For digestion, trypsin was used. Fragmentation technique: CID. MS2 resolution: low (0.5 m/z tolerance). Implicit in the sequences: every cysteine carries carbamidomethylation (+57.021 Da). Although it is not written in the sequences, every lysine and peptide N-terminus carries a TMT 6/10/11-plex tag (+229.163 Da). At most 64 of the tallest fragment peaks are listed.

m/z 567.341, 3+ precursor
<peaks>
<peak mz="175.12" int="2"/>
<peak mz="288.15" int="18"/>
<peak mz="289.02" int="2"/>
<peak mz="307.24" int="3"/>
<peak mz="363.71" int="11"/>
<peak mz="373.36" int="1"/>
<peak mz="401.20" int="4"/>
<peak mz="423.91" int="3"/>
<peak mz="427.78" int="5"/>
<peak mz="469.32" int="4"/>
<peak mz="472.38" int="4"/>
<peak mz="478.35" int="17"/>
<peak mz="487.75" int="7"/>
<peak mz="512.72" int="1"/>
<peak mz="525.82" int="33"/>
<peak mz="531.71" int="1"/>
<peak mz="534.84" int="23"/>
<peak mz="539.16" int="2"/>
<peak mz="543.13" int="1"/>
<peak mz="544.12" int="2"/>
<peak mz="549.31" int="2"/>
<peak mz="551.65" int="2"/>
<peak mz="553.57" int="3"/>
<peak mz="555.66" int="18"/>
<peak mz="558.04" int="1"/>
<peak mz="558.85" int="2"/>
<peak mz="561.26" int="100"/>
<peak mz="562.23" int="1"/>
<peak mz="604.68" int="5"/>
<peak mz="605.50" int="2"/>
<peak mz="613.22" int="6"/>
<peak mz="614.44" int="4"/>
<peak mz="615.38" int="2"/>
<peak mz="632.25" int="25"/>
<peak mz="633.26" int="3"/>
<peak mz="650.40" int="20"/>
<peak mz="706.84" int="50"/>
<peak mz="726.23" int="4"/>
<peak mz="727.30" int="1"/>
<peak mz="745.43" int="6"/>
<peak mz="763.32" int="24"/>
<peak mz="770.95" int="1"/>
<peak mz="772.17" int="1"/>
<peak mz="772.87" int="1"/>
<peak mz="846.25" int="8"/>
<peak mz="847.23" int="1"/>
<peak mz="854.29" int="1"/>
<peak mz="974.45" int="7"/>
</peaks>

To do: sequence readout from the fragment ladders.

Precursor (3+) at m/z 567.341: neutral mass 1699.001 Da.

y series, C-terminal end first, starting from the mass of water plus a proton (19.018):
y1 175.12: +156.10 = R
y2 288.15: +113.03 = L/I
y3 401.20: +113.05 = L/I
y4 472.38: +71.18 = A
y5 632.25: +159.87 = C(+57.02)
y6 745.43: +113.18 = L/I
y7 846.25: +100.82 = T
y8 974.45: +128.20 = Q
Mass difference, last y ion to MH+: 725.56 = a gap, left open

The b ions, taken from the N-terminus, build up from a proton (1.007):
b? 613.22: +612.21 = a gap, left open
b? 726.23: +113.01 = L/I

What the steps support is [gap 612.21]LQTLCALLR; they leave the rest open. L stands for leucine or isoleucine, which have the same mass.

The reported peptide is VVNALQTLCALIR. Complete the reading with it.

(tmt)-VVNA accounts for the 612.21 gap (calc. 612.380).
Total: 1699.002 Da calculated, 1699.001 Da from the precursor.

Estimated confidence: 99%
Labelled peaks: 175.12 [y1] | 288.15 [y2] | 363.71 [b5++] | 401.20 [y3] | 423.91 [y7++] | 427.78 [b6++] | 469.32 [b7-H2O++] | 472.38 [y4] | 478.35 [b7++] | 487.75 [y8++] | 525.82 [b8-H2O++] | 534.84 [b8++] | 561.26 [precursor-H2O+++] | 613.22 [b4] | 632.25 [y5] | 633.26 [y5 isotope] | 650.40 [b10++] | 706.84 [b11++] | 726.23 [b5] | 727.30 [b5 isotope] | 745.43 [y6] | 763.32 [b12++] | 846.25 [y7] | 847.23 [y7 isotope] | 974.45 [y8]